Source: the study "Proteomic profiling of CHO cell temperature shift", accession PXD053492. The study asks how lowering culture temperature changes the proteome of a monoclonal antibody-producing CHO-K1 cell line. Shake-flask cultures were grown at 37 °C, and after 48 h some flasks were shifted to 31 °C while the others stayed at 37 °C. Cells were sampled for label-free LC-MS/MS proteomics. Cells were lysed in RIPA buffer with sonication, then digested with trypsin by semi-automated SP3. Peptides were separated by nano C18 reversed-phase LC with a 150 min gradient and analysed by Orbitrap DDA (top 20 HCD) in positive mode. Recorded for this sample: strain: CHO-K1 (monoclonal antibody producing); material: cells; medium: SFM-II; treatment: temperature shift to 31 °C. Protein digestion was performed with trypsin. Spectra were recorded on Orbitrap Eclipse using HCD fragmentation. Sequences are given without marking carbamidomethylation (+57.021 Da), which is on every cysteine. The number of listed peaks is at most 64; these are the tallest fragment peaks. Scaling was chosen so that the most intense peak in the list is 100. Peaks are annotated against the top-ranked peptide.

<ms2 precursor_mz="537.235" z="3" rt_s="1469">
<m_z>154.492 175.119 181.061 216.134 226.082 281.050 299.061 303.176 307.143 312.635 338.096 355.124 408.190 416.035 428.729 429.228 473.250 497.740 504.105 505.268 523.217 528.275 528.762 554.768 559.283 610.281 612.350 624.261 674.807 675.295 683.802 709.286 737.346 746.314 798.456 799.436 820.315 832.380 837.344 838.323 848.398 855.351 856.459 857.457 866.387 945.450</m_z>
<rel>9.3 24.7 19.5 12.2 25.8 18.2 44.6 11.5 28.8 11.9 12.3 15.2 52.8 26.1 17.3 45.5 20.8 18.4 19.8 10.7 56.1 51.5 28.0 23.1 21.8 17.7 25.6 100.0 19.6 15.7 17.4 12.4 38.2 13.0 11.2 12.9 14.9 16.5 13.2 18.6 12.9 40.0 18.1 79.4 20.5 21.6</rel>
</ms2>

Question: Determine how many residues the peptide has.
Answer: Length: 13 residues.

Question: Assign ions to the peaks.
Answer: y2 +CK (307.143); y3 +T (408.190); y4 +D (523.217); y5 +T (624.261); y5++ (312.635); y6 +L (737.346); y7 +E (866.387); y8++ +K (497.740); y9++ +N (554.768); y11++ +EE (683.802); y10-H2O++ (610.281); y11-H2O++ (674.807); y11-NH3++ (675.295); b2-H2O (226.082); b3-H2O (355.124); b7-H2O (855.351)

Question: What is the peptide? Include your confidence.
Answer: ENEENKELTDTCK
How sure: 0.99

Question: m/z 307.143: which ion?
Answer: The peak at m/z 307.143 is assigned to y2, which represents the last 2 residues (CK), charge 1+.

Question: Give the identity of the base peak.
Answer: Ion y5 is the peak at m/z 624.261: the last 5 residues (TDTCK), charge 1+.